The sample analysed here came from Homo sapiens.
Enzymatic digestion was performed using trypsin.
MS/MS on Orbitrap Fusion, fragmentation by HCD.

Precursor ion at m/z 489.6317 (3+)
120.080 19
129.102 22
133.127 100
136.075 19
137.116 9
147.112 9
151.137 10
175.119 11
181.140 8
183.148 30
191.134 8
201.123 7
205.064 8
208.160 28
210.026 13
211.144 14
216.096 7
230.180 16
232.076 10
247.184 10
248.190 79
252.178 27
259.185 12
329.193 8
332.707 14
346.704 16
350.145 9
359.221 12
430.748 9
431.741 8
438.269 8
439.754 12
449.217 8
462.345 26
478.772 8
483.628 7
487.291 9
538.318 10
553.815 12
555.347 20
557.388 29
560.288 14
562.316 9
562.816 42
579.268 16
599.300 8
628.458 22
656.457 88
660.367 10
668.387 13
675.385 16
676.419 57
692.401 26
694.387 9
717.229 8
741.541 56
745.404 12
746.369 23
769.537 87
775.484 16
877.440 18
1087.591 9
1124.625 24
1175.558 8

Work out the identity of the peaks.
151.137 [y1+ +K(+4)], 248.190 [y2+ +P], 676.419 [y6+], 775.484 [y7+ +V], 1124.625 [y10+ +PDH], 562.816 [y10++], 230.180 [b2+ +K(+4)P], 555.347 [b5+ +LPD], 692.401 [b6+ +H], 346.704 [b6++], 439.754 [b8++ +VS], 133.127 [y1-H2O+], 359.221 [y3-H2O+], 553.815 [y10-H2O++], 538.318 [b5-NH3+], 430.748 [b8-H2O++], 487.291 [b9-H2O++], 483.628 [p-H2O+++], 350.145 [internal PDH], 449.217 [internal PDHV]

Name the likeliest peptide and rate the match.
K(+4)PLPDHVSIVEPK(+4)
Probability: 99%

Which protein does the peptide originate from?
Small ribosomal subunit protein uS3 (RPS3, P23396), residues 202 to 214.

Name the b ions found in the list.
b2, b5, b6 and b8.

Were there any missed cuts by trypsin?
No site was missed.